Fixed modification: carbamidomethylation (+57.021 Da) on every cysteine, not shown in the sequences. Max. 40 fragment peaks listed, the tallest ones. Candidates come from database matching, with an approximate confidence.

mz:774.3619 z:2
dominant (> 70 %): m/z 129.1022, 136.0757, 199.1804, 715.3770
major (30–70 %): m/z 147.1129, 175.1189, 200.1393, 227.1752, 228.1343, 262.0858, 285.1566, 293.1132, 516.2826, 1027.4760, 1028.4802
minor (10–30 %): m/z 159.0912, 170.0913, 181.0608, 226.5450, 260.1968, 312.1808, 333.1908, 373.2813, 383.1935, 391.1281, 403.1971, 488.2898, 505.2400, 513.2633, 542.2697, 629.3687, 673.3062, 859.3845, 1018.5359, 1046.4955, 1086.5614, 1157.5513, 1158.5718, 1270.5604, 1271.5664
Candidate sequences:
* NM[Oxidation]EASGNIPLGDWK	99%
Modified residues: oxidation on M2 | Molecular formula: C66H102N18O23S | Intensity explained: 32% | Bond coverage: 7 of 13 | Protein match: SMODS-associated and fused to various effectors domain-containing protein (Ferpe_1557, H9UDN1) | Protein positions: 412-425 | Observed mass: 1546.709 Da
Ions assigned: 129.1022: y(1)-H2O, 147.1129: y(1), 159.0912: imm(W), 262.0858: b(2), 285.1566: int(GNI), 333.1908: y(2), 383.1935: int(PLGD), 391.1281: b(3), 505.2400: y(4), 715.3770: y(6), 1086.5614: y(10)
Probable second peptide in the scan: LIYEISEAKNEPAWMTEHR (3+, m/z 773.05): 175.1189: y(1), 227.1752: b(2), 542.2697: y(4), 673.3062: y(5), 859.3845: y(6), 1027.4760: y(8), 1270.5604: y(10)

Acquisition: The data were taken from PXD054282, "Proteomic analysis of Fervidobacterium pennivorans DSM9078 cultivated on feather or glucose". Origin (species): Fervidobacterium pennivorans DSM 9078. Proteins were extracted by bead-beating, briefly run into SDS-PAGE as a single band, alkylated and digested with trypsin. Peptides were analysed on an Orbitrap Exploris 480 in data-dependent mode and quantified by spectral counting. Protein cleavage by trypsin. Instrument of acquisition: Orbitrap Exploris 480.